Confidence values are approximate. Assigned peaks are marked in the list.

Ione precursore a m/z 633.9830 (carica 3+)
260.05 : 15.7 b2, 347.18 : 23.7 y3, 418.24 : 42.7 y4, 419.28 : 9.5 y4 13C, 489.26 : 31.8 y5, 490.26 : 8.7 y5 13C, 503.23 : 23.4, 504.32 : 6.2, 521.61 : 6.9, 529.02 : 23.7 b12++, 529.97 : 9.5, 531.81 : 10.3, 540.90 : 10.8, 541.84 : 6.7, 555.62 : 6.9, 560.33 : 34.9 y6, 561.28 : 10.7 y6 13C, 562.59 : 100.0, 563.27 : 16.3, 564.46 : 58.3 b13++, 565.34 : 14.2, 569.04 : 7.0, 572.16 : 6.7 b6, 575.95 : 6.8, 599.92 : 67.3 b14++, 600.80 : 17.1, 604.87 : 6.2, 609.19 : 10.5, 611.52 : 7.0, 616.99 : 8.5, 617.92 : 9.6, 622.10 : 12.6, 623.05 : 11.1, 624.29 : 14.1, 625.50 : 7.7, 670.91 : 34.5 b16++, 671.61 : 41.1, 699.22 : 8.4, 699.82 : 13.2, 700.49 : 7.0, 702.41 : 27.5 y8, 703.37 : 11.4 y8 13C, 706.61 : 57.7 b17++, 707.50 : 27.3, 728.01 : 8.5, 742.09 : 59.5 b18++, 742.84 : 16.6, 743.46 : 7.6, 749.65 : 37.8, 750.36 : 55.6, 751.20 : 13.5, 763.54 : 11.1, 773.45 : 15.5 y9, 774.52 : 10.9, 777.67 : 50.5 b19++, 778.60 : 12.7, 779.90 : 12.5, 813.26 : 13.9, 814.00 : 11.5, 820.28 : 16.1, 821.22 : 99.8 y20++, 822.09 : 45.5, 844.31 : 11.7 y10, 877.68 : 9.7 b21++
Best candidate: VC[Carbamidomethyl]PAGSGADVAAAAAAAAAAEK
Estimated probability: 90%
Next best: none
Modifications: carbamidomethylation on C2
Calculated mass: 1898.9156 Da
Precursor mass error: +6.1 ppm
Share of listed intensity explained: 50%
Backbone bonds with an ion: 10 of 21
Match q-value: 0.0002
From protein: U3 small nucleolar RNA-associated protein 22 (CHLRE_07g332800v5, A0A2K3DK03)
Position in protein: 794-815
Protein's organism: Chlamydomonas reinhardtii

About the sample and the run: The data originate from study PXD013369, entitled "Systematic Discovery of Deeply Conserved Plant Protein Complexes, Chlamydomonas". Material from Chlamydomonas reinhardtii was analysed. Co-fractionation mass spectrometry (CF-MS) of Chlamydomonas reinhardtii native protein extracts, used to find conserved plant protein complexes. Whole-organism extract of strain UTEX 90 was separated by size exclusion and by ion exchange chromatography. An attempted nuclear extract of the cell-wall-less strain UTEX 2337 was separated by size exclusion. Each fraction was analysed by LC-MS/MS. Recorded for this sample: run type: fraction series; strain: UTEX 2337 (cell wall-less); material: whole cells; extract: nuclear extract (CelLytic PN kit); method: size exclusion fractionation (BioSep-SEC-s4000), Orbitrap Fusion; fraction: 27. The protease here was trypsin. Low-resolution MS/MS; allow 0.5 m/z on fragment masses.